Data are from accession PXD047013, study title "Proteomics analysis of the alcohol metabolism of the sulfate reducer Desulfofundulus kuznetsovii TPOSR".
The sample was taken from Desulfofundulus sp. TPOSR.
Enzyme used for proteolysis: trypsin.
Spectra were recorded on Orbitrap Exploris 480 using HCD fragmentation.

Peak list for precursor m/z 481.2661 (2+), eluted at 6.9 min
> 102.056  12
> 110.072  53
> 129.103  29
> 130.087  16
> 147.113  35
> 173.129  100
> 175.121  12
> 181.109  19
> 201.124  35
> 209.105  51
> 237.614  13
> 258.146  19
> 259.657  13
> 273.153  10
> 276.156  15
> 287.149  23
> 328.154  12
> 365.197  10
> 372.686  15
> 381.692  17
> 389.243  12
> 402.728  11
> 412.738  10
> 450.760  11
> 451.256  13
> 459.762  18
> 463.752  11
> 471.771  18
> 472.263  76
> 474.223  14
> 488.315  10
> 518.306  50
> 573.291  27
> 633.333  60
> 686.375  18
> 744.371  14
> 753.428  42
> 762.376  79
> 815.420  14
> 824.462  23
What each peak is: y1 +K = 147.11 | y2 +E = 276.16 | y3 +L = 389.24 | y4 +V = 488.32 | y6 +HQ = 753.43 | y7 +A = 824.46 | y7++ = 412.74 | b2 +HA = 209.11 | b4 +HQ = 474.22 | b4++ = 237.61 | b5 +V = 573.29 | b5++ = 287.15 | b6 +L = 686.38 | b7 +E = 815.42 | y1-H2O = 129.10 | y1-NH3 = 130.09 | y2-H2O = 258.15 | b3-H2O = 328.15 | a2 = 181.11 | precursor-H2O++ = 472.26 | int(HQV) = 365.20 | immonium E = 102.06 | immonium H = 110.07
Likeliest peptide: HAHQVLEK
Conf.: firm, 99%
Molecular formula: C42H68N14O12 | Monoisotopic mass: 960.5141 Da | Precursor neutral mass: 960.518 Da